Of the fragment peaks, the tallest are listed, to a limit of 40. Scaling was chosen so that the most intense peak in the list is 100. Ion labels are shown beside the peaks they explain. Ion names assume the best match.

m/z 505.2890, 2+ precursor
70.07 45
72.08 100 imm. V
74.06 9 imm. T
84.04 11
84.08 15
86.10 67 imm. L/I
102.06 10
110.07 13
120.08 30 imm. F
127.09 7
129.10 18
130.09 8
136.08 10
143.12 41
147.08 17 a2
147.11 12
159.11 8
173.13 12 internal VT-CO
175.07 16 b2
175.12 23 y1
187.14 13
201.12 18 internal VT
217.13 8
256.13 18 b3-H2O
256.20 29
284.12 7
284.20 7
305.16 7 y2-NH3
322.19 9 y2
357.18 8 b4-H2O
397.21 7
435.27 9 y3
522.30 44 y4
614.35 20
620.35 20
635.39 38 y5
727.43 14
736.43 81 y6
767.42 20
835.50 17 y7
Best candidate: SSVTLSLFR
Estimated confidence: very strong
PTMs: none
Precursor error: +3.0 ppm
Share of listed intensity explained: 60%
Backbone bonds with an ion: 7 of 8
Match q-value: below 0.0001
Source protein: ABCC9 (MEDL_63828, A0A8S3VBW3)
Protein positions: 1424-1432
Taxon: Mytilus edulis
Neutral mass: 1008.563 Da

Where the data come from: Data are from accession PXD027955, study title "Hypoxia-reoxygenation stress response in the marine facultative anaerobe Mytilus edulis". The sample was obtained from Mytilus edulis. Sample conditions: material: digestive gland mitochondria; extract: phosphoprotein enrichment; treatment: normoxic control. Cleaved with trypsin. MS used: Q Exactive.